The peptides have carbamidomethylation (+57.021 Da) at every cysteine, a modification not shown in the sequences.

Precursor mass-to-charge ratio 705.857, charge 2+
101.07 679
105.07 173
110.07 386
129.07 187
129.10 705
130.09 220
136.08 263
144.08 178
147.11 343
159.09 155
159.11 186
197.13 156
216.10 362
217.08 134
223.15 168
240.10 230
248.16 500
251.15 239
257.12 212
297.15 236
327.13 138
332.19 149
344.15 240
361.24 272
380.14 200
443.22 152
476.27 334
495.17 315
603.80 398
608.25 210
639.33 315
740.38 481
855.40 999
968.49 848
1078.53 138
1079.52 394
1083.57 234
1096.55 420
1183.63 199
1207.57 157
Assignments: 855.40 is y7; 968.49 is y8; 129.10 is y1-H2O; 101.07 is immonium Q; 248.16 is y2; 740.38 is y6; 1096.55 is y9; 603.80 is y10-H2O^2+; 1079.52 is y9-NH3; 216.10 is int SQ; 147.11 is y1; 476.27 is y4; 495.17 is int DTYD; 639.33 is y5; 361.24 is y3; 136.08 is immonium Y; 344.15 is int SQQ; 297.15 is b3-H2O; 130.09 is y1-NH3; 257.12 is int QQ; 380.14 is int DTY; 159.11 is a2; 1207.57 is y10-NH3; 443.22 is b4; 1078.53 is y9-H2O; 217.08 is int DT
Proposed peptide: VSQQLDTYDITK
Est. probability: 99%
Modifications: none
Bonds covered: 9 of 11
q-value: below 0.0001
From protein: PTPRN (MEDL_47293, A0A8S3TLW6)
Taxon: Mytilus edulis

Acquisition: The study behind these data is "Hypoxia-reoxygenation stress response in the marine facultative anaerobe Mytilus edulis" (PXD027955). Species of origin: Mytilus edulis. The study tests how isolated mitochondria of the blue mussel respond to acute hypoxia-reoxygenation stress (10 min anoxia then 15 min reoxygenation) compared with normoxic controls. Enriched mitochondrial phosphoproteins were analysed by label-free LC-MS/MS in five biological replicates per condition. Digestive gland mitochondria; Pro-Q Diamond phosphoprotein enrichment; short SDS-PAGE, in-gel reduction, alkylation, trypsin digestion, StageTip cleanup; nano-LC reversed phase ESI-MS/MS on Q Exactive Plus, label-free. The sample: material: digestive gland mitochondria; extract: phosphoprotein enrichment; treatment: normoxic control. Enzymatic digestion was performed using trypsin.